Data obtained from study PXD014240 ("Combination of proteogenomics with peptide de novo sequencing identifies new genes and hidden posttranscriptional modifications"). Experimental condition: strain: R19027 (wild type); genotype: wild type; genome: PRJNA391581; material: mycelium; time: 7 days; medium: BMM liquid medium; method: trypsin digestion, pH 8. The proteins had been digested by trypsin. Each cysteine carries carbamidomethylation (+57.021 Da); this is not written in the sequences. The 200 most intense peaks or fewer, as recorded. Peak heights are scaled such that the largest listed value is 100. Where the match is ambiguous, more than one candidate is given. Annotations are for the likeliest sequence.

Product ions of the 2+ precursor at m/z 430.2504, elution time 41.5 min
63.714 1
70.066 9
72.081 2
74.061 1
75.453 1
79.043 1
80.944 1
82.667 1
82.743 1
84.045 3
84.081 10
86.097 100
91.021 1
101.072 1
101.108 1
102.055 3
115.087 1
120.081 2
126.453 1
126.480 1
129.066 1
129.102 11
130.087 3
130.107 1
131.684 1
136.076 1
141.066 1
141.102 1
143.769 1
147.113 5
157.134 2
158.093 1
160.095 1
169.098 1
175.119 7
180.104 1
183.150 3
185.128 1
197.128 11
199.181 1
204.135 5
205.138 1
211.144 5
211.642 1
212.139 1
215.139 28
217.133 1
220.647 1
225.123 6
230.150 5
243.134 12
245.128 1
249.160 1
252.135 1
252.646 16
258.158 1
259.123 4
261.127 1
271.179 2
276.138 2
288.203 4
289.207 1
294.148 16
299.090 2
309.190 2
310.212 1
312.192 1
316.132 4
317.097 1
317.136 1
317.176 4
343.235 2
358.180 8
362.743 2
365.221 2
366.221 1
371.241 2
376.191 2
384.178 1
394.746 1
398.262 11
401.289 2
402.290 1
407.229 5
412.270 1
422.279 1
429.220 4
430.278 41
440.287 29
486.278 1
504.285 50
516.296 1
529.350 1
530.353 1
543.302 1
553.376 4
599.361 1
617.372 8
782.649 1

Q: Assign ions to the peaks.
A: 147.113 is y1 +K; 294.148 is y2 +M(ox); 407.229 is y3 +L; 504.285 is y4 +P; 252.646 is y4 2+; 617.372 is y5 +L; 309.190 is y5 2+; 243.134 is b2 +EL; 129.102 is y1-H2O; 130.087 is y1-NH3; 230.150 is y2-CH4SO; 276.138 is y2-H2O; 343.235 is y3-CH4SO; 440.287 is y4-CH4SO; 486.278 is y4-H2O; 220.647 is y4-CH4SO 2+; 225.123 is b2-H2O; 102.055 is a1; 215.139 is a2; 183.150 is int LP-CO; 211.144 is int LP; 261.127 is int LM(ox); 358.180 is int PLM(ox); 70.066 is imm. P; 84.045 is imm. E-H2O; 84.081 is imm. K-NH3; 86.097 is imm. L/I; 101.108 is imm. K; 130.107 is y1-H2O iso1

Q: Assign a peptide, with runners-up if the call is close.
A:
  ELLPLM(ox)K | 0.98